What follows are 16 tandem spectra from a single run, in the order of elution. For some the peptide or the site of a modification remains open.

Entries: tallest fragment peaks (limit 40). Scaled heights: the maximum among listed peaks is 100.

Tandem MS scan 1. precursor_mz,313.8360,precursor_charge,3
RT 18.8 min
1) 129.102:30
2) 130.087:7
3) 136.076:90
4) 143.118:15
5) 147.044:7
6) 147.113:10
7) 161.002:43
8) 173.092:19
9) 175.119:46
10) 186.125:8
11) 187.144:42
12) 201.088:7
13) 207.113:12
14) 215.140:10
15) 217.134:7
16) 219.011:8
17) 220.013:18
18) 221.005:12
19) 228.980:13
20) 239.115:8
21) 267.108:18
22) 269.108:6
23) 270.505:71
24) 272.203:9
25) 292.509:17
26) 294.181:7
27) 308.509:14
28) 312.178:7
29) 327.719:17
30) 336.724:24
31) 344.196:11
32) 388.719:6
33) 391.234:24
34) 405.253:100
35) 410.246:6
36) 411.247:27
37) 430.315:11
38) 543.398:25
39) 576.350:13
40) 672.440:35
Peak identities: 136.076 Y immonium, 129.102 y1-H2O, 391.234 y3, 576.350 y5, 207.113 a2, 344.196 y6-H2O^2+, 147.113 y1, 294.181 y2, 130.087 y1-NH3, 388.719 y7^2+
Suggested sequence: YAEGKPFK [99%]
Mods: none
Intensity explained: 24%
Bond coverage: 5 of 7

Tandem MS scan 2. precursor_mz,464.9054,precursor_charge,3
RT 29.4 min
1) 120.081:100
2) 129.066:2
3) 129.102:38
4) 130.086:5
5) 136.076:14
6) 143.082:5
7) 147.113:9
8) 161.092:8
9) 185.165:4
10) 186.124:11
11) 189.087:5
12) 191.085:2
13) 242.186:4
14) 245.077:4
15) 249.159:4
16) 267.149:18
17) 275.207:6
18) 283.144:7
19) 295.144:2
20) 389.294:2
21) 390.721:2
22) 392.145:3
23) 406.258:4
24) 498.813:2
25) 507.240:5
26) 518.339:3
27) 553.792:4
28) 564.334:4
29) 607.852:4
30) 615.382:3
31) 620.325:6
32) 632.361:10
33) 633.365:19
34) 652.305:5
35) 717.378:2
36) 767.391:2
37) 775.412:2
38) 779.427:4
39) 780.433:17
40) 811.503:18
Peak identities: 553.792 y9^2+, 775.412 y6, 129.066 b2
Suggested sequence: GAGTPPHTWALER [90%]
Mods: none
Intensity explained: 2%
Bond coverage: 3 of 12

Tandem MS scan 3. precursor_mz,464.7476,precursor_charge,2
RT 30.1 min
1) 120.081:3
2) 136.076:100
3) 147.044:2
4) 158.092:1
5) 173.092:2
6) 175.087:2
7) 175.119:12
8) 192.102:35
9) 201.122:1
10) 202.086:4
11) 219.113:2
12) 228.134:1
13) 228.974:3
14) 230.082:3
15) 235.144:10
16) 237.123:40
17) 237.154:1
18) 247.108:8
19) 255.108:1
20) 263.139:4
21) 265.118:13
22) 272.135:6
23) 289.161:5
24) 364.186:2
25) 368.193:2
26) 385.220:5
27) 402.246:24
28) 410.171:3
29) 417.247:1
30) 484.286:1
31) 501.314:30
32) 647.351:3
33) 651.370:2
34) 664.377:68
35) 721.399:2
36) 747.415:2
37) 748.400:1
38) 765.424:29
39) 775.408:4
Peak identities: 136.076 Y immonium, 664.377 y5, 237.123 a2, 501.314 y4, 765.424 y6, 402.246 y3, 265.118 b2, 175.119 y1, 235.144 int YV-CO, 247.108 b2-H2O, 272.135 y2-NH3, 289.161 y2, 385.220 y3-NH3, 263.139 int YV, 647.351 y5-NH3, 410.171 b3-H2O, 747.415 y6-H2O, 364.186 int TYV, 228.134 int LN, 158.092 y1-NH3, 484.286 y4-NH3, 748.400 y6-NH3
Suggested sequence: YTYVLNR [99%]
Mods: none
Intensity explained: 84%
Bond coverage: 6 of 6

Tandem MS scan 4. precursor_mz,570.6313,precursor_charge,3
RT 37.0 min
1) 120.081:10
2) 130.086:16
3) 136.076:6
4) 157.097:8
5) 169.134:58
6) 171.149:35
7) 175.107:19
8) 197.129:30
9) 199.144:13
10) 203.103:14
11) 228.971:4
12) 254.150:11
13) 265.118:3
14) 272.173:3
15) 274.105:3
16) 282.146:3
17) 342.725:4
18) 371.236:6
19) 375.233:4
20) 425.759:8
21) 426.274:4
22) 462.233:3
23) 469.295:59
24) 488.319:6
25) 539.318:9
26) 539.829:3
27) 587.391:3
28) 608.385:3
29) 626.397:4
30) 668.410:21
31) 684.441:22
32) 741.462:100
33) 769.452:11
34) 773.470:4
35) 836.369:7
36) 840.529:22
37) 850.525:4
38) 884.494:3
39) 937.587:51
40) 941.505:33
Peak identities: 120.081 F immonium, 836.369 y8, 626.397 b6, 773.470 b7, 426.274 b4, 608.385 b6-H2O, 462.233 y4
Suggested sequence: RIGVISFTGSTETGER [90%]
Mods: none
Intensity explained: 5%
Bond coverage: 5 of 15
Likely co-fragmented peptide: TTPVGPVIVTR (2+), giving 203.103 b2, 375.233 y3, 488.319 y4, 684.441 y6, 741.462 y7, 840.529 y8, 937.587 y9

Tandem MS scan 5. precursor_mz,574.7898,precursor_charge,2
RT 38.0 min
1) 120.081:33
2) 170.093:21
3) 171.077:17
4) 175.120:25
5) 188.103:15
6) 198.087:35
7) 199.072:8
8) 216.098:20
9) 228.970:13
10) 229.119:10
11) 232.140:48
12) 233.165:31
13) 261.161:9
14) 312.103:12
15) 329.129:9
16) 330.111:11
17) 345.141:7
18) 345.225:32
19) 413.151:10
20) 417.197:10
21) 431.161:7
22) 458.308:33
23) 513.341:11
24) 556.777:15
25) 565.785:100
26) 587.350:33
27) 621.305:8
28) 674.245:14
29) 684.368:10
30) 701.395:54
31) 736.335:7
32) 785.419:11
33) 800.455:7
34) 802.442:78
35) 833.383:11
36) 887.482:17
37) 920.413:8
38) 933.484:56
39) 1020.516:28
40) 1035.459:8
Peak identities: 565.785 parent-H2O^2+, 802.442 y7, 933.484 y8, 701.395 y6, 232.140 y2, 198.087 b2-H2O, 458.308 y4, 587.350 y5, 345.225 y3, 1020.516 y9, 175.120 y1, 216.098 b2, 188.103 a2, 674.245 b6-NH3, 330.111 b3-NH3, 785.419 y7-NH3, 684.368 y6-NH3, 329.129 b3-H2O, 199.072 b2-NH3, 345.141 int TNE, 431.161 b4-NH3
Suggested sequence: QSMTNELLGR [99%]
Mods: none
Intensity explained: 71%
Bond coverage: 9 of 9

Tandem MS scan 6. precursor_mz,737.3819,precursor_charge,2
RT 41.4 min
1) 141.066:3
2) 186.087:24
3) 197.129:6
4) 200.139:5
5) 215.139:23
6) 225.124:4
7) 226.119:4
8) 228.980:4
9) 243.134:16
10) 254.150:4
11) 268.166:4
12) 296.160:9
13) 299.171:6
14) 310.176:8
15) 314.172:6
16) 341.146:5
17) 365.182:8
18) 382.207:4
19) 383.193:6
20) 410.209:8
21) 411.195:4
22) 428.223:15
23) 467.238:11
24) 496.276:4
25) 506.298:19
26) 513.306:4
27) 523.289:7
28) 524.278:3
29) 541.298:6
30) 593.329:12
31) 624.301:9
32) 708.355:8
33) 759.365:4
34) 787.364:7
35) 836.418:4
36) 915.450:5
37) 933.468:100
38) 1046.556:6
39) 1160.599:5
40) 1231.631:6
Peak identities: 933.468 y8, 186.087 int AN, 215.139 a2, 506.298 y4, 243.134 b2, 593.329 y5, 467.238 y8^2+, 624.301 int PQDSPV, 296.160 b3-H2O, 310.176 y2, 708.355 y6, 523.289 b5-H2O, 1046.556 y9, 197.129 int PV, 299.171 int LAN, 314.172 b3, 541.298 b5, 1231.631 y11, 1160.599 y10, 915.450 y8-H2O, 341.146 int PQD, 226.119 int PQ, 836.418 y7, 225.124 b2-H2O, 513.306 a5
Suggested sequence: ELANIPQDSPVYK [99%]
Mods: none
Intensity explained: 79%
Bond coverage: 9 of 12

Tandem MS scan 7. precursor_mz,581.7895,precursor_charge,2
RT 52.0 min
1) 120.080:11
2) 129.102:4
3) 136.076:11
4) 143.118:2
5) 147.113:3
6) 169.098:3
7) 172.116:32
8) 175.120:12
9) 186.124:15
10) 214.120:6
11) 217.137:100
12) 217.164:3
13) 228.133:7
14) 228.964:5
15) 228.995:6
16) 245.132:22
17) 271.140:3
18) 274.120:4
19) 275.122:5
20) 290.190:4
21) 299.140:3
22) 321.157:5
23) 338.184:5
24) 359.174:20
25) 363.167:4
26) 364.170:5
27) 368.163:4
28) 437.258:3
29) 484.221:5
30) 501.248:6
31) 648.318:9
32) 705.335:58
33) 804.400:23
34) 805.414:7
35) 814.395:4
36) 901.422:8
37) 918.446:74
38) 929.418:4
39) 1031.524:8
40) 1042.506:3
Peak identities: 217.137 a2, 918.446 y7, 705.335 y5, 804.400 y6, 245.132 b2, 359.174 b3, 186.124 int NV-CO, 175.120 y1, 120.080 F immonium, 136.076 Y immonium, 648.318 y4, 1031.524 y8, 901.422 y7-NH3, 228.133 int IN, 214.120 int NV, 501.248 y3, 321.157 y2-NH3, 338.184 y2, 484.221 y3-NH3, 368.163 int GFY, 271.140 int NVG
Suggested sequence: MINVGFYYR [99%]
Mods: none
Intensity explained: 80%
Bond coverage: 8 of 8

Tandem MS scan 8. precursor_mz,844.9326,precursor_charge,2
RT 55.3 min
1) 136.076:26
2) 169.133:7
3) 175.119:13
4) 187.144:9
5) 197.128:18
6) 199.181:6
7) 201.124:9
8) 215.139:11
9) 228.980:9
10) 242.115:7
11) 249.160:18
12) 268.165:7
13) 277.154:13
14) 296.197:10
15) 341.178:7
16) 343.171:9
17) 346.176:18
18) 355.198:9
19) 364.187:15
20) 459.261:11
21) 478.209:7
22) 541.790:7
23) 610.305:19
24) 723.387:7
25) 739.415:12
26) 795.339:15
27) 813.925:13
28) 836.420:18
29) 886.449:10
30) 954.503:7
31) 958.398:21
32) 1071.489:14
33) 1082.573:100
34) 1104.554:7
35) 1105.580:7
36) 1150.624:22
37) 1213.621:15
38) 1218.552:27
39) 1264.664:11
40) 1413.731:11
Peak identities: 136.076 Y immonium, 836.420 parent-NH3^2+, 175.119 y1, 343.171 b3
Suggested sequence: RADEEGYPEIAGLLR [60%]

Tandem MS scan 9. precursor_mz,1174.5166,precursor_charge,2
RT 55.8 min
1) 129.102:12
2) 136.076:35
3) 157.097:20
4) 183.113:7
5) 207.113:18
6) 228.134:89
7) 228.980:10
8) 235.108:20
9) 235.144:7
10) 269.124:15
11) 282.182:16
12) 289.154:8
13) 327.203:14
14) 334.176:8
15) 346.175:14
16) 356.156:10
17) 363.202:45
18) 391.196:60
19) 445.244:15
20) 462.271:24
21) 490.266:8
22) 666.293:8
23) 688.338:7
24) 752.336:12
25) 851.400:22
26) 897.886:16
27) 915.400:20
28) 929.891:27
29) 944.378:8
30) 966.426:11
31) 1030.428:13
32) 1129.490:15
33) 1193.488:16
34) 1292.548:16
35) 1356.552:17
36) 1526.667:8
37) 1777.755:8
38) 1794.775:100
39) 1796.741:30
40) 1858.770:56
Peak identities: 1794.775 b17-NH3, 228.134 b3, 391.196 b4, 1858.770 y16, 363.202 a4, 136.076 Y immonium, 929.891 y16^2+, 462.271 a5, 851.400 y8-CH4SO, 915.400 y8, 157.097 b2, 235.108 int AY, 207.113 int AY-CO, 1356.552 y11, 1193.488 y10, 1292.548 y11-CH4SO, 897.886 y16-CH4SO^2+, 269.124 int PGN, 1129.490 y10-CH4SO, 1030.428 y9, 752.336 y7, 129.102 a2, 966.426 y9-CH4SO, 356.156 int PGNS, 490.266 b5, 334.176 int VAY, 666.293 int PGNSFY, 688.338 y7-CH4SO
Suggested sequence: GVAYVPGNSFYYDYSGANTM[Oxidation]R [90%]
Mods: oxidation on M20
Intensity explained: 83%
Bond coverage: 9 of 20

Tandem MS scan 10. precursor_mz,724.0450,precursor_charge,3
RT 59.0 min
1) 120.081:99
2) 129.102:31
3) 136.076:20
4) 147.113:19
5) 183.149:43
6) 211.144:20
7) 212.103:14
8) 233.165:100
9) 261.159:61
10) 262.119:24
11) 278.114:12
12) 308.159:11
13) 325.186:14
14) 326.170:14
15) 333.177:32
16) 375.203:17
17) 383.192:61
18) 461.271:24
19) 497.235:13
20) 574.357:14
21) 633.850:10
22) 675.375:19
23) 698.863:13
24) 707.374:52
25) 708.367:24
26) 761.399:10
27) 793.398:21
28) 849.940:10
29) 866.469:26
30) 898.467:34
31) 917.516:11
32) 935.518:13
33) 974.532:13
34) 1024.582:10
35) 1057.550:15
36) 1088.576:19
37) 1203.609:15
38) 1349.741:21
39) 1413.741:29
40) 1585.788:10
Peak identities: 233.165 a2, 120.081 F immonium, 383.192 int PLGD, 261.159 b2, 707.374 y13^2+, 183.149 int PL-CO, 898.467 y17^2+, 333.177 y3, 129.102 y1-H2O, 1413.741 y13, 866.469 y17-CH4SO^2+, 461.271 y4, 262.119 int FN, 1349.741 y13-CH4SO, 793.398 y15^2+, 211.144 int PL, 147.113 y1, 1088.576 y10, 675.375 y13-CH4SO^2+, 375.203 b3, 1203.609 y11, 325.186 int NPL, 326.170 int DPL, 212.103 int NP, 574.357 y5, 974.532 y9, 698.863 y13-NH3^2+, 497.235 int PLDNG, 917.516 y8, 1024.582 y10-CH4SO, 849.940 y16^2+, 1585.788 y15, 761.399 y15-CH4SO^2+
Suggested sequence: IFNPLGDPLDNGPM[Oxidation]VIKGEK [99%]
Mods: oxidation on M14
Intensity explained: 90%
Bond coverage: 13 of 19

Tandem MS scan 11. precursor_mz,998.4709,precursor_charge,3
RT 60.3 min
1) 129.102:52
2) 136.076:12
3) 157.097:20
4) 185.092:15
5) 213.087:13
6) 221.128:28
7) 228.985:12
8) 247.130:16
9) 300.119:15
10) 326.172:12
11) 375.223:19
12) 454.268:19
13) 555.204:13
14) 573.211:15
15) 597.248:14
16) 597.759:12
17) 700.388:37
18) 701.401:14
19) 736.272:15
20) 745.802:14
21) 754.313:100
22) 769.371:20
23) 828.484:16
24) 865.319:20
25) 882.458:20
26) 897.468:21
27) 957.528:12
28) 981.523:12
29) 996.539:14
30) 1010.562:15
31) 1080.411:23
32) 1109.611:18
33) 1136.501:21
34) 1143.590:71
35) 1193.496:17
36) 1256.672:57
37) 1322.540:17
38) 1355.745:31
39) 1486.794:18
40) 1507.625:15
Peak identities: 1143.590 y10, 1256.672 y11, 700.388 y6, 1355.745 y12, 1080.411 b10, 865.319 b8, 157.097 a2, 454.268 int KPEV, 375.223 y3, 1486.794 y13, 1193.496 b11, 1322.540 b12, 247.130 y2, 828.484 y7, 573.211 b6, 1507.625 b14, 300.119 b3, 736.272 b7, 185.092 b2, 213.087 int PD, 555.204 b6-H2O, 136.076 Y immonium, 957.528 y8, 326.172 int PEV
Suggested sequence: SPDGSEYETNLENAMVIGEEKPEVKVE [95%]; else PSDGSEYETNLENAMVIGEEKPEVKVE [5%]
The peaks leave doubt about the order of one residue pair.
Mods: none
Intensity explained: 57%
Bond coverage: 17 of 26

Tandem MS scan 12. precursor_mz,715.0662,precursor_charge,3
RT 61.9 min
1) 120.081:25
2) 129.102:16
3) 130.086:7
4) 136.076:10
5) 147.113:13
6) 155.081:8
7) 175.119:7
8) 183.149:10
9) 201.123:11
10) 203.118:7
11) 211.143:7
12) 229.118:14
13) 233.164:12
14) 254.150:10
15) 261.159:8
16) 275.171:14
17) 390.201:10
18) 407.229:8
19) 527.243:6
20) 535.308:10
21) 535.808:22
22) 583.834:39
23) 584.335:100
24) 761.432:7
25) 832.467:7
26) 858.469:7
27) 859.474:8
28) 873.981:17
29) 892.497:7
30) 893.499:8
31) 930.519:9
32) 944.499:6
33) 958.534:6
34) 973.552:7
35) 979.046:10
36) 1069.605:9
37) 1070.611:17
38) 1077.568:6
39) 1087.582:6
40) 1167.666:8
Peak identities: 120.081 F immonium, 873.981 y16^2+, 979.046 y18^2+, 930.519 y17^2+, 175.119 y1
Suggested sequence: VSPLGENRFELSTGIIIAAR [60%]

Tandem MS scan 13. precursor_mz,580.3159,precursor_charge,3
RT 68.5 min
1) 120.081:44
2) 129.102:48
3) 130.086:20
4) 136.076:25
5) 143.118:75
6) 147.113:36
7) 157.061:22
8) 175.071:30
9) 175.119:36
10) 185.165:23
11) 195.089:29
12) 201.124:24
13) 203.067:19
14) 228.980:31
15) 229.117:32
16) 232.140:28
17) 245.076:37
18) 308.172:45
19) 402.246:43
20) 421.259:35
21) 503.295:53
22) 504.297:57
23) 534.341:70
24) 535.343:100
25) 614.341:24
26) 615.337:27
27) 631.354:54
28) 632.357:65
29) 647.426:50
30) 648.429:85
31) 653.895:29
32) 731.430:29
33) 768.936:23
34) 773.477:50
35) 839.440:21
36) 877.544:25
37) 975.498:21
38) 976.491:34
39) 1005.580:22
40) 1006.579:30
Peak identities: 773.477 y7, 129.102 y1-H2O, 120.081 F immonium, 147.113 y1, 130.086 y1-NH3
Suggested sequence: ESTEMFKLPTLTTLK [60%]

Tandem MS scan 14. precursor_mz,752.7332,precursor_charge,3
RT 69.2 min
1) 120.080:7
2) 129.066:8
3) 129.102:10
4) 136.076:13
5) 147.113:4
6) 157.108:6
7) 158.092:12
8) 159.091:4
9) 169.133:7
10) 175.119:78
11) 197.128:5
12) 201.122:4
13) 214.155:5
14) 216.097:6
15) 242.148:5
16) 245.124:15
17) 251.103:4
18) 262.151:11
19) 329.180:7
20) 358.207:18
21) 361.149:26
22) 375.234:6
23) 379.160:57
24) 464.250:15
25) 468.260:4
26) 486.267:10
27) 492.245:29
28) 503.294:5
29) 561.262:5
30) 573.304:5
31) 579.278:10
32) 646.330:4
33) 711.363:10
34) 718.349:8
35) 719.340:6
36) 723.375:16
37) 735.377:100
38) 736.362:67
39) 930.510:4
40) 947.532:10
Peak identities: 175.119 y1, 723.375 b14-H2O^2+, 136.076 Y immonium, 158.092 y1-NH3, 947.532 y9, 120.080 F immonium, 157.108 y1-H2O, 930.510 y9-NH3, 646.330 b6
Suggested sequence: SNPVFTSLMGFKPGGATIYLR [60%]

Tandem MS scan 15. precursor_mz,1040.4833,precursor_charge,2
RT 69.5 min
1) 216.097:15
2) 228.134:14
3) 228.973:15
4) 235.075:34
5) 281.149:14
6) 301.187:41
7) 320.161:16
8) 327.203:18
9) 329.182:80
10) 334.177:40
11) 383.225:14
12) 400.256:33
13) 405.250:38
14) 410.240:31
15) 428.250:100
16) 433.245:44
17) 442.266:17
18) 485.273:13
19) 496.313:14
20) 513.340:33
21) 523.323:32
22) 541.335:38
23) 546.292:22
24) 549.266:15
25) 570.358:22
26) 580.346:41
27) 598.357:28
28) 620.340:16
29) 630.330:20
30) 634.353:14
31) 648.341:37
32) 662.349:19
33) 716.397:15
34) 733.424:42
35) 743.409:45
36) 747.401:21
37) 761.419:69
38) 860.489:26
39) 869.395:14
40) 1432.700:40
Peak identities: 1432.700 y13, 235.075 b2, 320.161 a3, 869.395 y7
Suggested sequence: SM[Oxidation]LNADPNGPVVMMITDMK [60%]

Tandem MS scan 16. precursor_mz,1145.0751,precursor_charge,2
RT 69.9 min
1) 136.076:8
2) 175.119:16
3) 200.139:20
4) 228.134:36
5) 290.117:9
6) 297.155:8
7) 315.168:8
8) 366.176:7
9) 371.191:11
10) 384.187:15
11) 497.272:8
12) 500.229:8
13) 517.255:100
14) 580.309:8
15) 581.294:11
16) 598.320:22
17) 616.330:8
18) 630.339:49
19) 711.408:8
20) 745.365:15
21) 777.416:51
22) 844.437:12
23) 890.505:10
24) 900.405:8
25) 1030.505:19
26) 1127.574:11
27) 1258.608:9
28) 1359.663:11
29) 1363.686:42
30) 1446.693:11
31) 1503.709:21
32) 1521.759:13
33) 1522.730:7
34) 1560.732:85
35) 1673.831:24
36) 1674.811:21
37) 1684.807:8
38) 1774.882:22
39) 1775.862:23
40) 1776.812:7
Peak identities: 517.255 y4, 1560.732 y15, 630.339 y5, 228.134 b2, 1673.831 y16, 598.320 b6-H2O, 1774.882 y17, 1503.709 y14, 200.139 a2, 1030.505 y9, 175.119 y1, 384.187 b4-H2O, 745.365 y6, 844.437 y7, 1446.693 y13, 1359.663 y12, 1258.608 y11, 297.155 b3-H2O, 500.229 y4-NH3, 497.272 b5-H2O, 616.330 b6, 315.168 b3, 711.408 b7-H2O
Suggested sequence: NLSSLTIGGSTDLGEVDIPMNR [99%]
Mods: none
Intensity explained: 68%
Bond coverage: 15 of 21
Likely co-fragmented peptide: MGTMGEYGTPNFDIPESAFVK (2+), giving 290.117 b3, 777.416 y7, 1363.686 y12, 1521.759 y14

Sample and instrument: Sample details: organism: Metallosphaera javensis; material: whole cells; treatment: none (host monoculture). Digestion of the proteins employed trypsin. Mass spectrometer Orbitrap Exploris 480, fragmentation HCD.